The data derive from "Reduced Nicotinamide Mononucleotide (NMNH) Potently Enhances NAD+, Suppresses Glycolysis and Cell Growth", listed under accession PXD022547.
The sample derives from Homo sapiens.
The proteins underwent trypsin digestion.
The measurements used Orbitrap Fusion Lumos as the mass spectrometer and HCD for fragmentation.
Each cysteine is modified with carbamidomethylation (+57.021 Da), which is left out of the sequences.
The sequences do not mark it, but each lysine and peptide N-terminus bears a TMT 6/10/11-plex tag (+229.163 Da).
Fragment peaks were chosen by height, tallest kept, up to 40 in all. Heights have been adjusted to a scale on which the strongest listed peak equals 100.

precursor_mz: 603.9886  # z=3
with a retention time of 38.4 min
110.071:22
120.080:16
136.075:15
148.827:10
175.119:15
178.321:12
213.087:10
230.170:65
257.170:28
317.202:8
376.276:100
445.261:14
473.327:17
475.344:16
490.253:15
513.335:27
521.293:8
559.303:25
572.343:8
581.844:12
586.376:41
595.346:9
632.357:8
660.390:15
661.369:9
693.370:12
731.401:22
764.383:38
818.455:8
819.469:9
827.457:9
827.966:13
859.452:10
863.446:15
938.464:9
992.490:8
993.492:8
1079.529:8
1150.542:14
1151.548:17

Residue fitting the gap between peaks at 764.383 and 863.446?
The separation is 99.063, consistent with valine (V) at residue mass 99.068.

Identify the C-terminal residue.
Lysine, K.

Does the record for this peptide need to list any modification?
None to report.

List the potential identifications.
YQEGGVESAFHK
Conf.: high

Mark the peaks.
376.276 y1
230.170 intact tag
764.383 b5
257.170 y2++
513.335 y2
110.071 immonium H
1151.548 b9 M+1
120.080 immonium F
136.075 immonium Y
863.446 b6
1150.542 b9
1079.529 b8
521.293 b2
992.490 b7
993.492 b7 M+1

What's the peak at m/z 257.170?
What appears at m/z 257.170 is y2++, namely the last 2 residues (HK), charge 2+.

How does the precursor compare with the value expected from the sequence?
theoretical_mz=603.9894; error=-1.3 ppm.